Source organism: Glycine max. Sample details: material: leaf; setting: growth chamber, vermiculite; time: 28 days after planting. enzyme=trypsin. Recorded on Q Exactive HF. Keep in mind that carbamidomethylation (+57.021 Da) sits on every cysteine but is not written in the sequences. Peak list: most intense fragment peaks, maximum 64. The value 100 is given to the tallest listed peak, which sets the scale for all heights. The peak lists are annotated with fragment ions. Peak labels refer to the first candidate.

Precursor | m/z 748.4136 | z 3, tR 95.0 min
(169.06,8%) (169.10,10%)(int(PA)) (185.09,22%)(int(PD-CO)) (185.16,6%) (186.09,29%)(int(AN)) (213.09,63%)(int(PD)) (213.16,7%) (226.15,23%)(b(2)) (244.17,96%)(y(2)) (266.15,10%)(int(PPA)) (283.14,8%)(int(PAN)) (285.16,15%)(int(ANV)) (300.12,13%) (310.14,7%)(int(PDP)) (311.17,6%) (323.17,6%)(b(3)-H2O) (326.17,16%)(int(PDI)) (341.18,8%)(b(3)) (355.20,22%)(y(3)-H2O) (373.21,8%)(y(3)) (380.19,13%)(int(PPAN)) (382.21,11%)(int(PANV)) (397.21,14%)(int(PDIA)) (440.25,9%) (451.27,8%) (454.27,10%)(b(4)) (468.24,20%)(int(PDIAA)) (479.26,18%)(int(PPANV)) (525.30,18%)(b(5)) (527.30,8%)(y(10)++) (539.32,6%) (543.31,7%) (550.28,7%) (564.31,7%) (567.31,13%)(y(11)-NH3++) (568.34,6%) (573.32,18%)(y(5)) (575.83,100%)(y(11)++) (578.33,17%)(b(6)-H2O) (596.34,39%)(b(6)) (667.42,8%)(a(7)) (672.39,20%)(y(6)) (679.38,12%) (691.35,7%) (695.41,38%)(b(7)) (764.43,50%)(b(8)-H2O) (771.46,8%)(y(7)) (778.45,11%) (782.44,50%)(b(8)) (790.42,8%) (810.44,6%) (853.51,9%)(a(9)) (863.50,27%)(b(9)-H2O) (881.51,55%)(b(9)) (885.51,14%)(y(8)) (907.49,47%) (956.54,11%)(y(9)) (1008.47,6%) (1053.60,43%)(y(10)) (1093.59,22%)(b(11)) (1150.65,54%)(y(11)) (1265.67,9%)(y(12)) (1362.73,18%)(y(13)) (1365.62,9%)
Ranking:
1) KPDIAAVSVPDPPANVVTVEPK: near certain, 99%
Modifications: none | Molecular formula: C101H167N25O32 | Calculated monoisotopic mass: 2242.2209 Da | Error: -0.9 ppm | Bond coverage: 18 of 21 | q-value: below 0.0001 | Source protein: NAD(P)-binding domain-containing protein (LOC100779056, I1LQ66) | Position in protein: 339-360 | Neutral mass: 2242.219 Da